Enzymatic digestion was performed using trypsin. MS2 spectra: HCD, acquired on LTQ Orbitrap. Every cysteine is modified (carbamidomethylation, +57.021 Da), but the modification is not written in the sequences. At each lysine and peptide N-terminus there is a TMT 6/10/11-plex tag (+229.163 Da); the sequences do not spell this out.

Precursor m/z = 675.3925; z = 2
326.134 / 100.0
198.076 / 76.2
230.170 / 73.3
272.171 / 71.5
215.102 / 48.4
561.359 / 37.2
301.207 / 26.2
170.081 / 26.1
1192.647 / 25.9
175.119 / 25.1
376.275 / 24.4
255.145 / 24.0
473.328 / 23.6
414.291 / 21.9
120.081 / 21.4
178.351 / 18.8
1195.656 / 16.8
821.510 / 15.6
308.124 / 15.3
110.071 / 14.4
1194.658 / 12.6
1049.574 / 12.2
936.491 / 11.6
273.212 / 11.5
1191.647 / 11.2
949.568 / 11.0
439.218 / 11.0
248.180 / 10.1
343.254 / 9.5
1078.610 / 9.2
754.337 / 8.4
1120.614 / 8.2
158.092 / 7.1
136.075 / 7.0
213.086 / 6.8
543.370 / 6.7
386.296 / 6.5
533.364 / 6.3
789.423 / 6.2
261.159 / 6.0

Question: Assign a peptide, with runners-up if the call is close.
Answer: ALFLFQEPR (prob. 99%)

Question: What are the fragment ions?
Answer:
- 120.081: Imm-F
- 158.092: y1-NH3
- 175.119: y1
- 230.170: intact tag
- 255.145: y2-NH3
- 272.171: y2
- 273.212: a1
- 301.207: b1
- 386.296: a2
- 414.291: b2
- 533.364: a3
- 561.359: b3
- 789.423: y6
- 821.510: b5
- 936.491: y7
- 949.568: b6
- 1049.574: y8
- 1078.610: b7

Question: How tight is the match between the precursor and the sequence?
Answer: The error is -0.1 ppm relative to the theoretical m/z of 675.3926.

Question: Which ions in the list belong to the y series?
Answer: y1, y2, y6, y7 and y8.

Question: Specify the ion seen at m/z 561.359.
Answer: The peak at m/z 561.359 belongs to b3, i.e. the first 3 residues (ALF), charge 1+.

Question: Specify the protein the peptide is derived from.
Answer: Protein TASOR (TASOR, Q9UK61, Homo sapiens), residues 492 to 500; it is shared, with other genes numbering 1.